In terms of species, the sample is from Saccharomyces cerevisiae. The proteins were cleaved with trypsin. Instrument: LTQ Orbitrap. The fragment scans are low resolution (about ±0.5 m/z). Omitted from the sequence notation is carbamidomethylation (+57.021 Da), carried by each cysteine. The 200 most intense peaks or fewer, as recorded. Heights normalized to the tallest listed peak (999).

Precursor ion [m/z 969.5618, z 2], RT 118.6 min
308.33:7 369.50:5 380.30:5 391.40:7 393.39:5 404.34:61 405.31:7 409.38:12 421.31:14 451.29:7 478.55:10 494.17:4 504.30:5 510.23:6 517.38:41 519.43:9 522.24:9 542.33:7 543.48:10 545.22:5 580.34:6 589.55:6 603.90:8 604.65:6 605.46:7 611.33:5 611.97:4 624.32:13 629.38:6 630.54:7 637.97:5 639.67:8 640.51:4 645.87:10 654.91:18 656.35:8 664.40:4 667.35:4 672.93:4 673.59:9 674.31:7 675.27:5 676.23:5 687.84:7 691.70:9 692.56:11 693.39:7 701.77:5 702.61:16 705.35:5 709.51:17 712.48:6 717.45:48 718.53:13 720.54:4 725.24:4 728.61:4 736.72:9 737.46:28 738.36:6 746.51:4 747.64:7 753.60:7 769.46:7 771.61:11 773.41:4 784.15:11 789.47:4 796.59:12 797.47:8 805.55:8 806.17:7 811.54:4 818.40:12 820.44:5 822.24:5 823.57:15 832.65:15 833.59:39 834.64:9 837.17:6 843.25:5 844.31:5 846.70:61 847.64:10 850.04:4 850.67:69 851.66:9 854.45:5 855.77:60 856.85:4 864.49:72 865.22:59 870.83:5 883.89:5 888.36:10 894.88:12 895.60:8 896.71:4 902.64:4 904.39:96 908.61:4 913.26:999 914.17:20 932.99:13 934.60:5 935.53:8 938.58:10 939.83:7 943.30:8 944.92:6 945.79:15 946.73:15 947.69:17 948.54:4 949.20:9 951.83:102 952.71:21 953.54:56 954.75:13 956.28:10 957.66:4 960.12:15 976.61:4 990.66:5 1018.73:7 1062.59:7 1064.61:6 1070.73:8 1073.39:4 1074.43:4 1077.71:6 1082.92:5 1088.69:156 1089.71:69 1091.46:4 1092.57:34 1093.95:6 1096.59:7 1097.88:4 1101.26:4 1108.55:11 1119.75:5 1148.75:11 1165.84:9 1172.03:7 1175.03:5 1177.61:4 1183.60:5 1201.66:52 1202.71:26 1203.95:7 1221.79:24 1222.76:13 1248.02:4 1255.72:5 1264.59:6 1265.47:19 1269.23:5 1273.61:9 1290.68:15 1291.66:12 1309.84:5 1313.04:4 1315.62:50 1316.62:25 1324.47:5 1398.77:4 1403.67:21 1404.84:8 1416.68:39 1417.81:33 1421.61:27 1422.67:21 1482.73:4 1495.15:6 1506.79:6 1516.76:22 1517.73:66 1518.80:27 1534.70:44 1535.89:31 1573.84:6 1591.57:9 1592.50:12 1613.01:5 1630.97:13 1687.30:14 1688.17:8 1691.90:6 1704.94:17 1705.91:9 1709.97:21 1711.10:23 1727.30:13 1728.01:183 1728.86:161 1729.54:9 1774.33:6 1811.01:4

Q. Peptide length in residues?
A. Peptide length = 18 residues.

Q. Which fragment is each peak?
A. 404.34 [y4]; 405.31 [y4 iso1]; 517.38 [y5]; 717.45 [y7]; 718.53 [y7 iso1]; 737.46 [b7]; 738.36 [b7 iso1]; 833.59 [b8-NH3]; 834.64 [b8-NH3 iso1]; 846.70 [y8]; 847.64 [y8 iso1]; 850.67 [b8]; 851.66 [b8 iso1]; 864.49 [y16++]; 904.39 [y17-H2O++ or y17-NH3++]; 913.26 [y17++]; 1088.69 [y10]; 1089.71 [y10 iso1]; 1092.57 [b10]; 1201.66 [y11]; 1202.71 [y11 iso1]; 1221.79 [b11]; 1222.76 [b11 iso1]; 1315.62 [y12]; 1316.62 [y12 iso1]; 1403.67 [b13-H2O]; 1404.84 [b13-H2O iso1]; 1416.68 [y13]; 1417.81 [y13 iso1]; 1421.61 [b13]; 1422.67 [b13 iso1]; 1516.76 [b14-H2O]; 1534.70 [b14]; 1535.89 [b14 iso1]; 1709.97 [y16-H2O]; 1728.01 [y16]; 1728.86 [y16 iso1]

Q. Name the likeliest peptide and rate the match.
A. {"IPPLTTNIIEESIIGLSK": "99%"}

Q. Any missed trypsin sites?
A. Missed sites: 0.

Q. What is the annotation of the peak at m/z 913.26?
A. The signal at m/z 913.26 is annotated y17++: the last 17 residues (PPLTTNIIEESIIGLSK), charge 2+.

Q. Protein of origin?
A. Late endosome and vacuole interface protein 11 (ENV11, P53246), residues 226 to 243.

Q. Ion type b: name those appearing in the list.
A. b7, b8, b10, b11, b13 and b14.